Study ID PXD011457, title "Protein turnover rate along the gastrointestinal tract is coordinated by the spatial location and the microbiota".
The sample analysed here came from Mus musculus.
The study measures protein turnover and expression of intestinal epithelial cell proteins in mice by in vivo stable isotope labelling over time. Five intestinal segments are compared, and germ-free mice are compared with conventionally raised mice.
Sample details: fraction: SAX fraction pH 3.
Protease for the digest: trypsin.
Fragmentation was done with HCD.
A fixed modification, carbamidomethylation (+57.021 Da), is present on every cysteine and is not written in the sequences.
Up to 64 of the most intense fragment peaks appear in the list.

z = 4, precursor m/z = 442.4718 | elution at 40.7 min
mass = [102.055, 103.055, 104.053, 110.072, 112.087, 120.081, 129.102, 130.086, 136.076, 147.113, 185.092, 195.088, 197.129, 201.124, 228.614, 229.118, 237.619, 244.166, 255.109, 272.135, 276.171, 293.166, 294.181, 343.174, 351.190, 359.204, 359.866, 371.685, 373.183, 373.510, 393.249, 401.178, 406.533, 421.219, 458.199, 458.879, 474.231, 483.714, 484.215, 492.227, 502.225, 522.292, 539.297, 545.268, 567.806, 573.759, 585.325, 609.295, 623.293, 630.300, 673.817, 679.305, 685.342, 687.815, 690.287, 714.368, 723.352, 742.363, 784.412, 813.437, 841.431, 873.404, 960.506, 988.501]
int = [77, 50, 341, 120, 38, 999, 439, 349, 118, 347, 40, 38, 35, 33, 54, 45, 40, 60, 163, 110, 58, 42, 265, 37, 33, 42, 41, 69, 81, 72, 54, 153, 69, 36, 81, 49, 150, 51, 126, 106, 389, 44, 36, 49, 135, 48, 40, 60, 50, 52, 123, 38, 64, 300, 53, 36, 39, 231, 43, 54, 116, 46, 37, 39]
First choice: DRETMGHRYVEVFK
Reliability: almost certain
PTMs: none | Elemental formula: C77H119N23O23S | Calculated mass: 1765.8570 Da | Bonds covered: 11 of 13 | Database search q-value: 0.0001 | Precursor neutral mass: 1765.858 Da
What each peak is: {"102.055": "imm. E", "104.053": "imm. M", "110.072": "imm. H", "112.087": "imm. R-NH3", "120.081": "imm. F", "129.102": "y1-H2O", "130.086": "y1-NH3", "136.076": "imm. Y", "147.113": "y1", "195.088": "internal-GH", "197.129": "y3++", "201.124": "internal-VE-CO", "229.118": "internal-VE", "255.109": "b2-NH3", "272.135": "b2", "276.171": "y2-H2O", "294.181": "y2", "351.190": "internal-GHR", "359.866": "y8+++", "373.183": "a3", "393.249": "y3", "401.178": "b3", "458.879": "b11+++", "474.231": "a4", "483.714": "b8-NH3++", "484.215": "b4-H2O", "492.227": "b8++", "502.225": "b4", "522.292": "y4", "539.297": "y8++", "567.806": "y9++", "573.759": "b9++", "623.293": "b10++", "679.305": "b11-NH3++", "687.815": "b11++", "690.287": "b6"}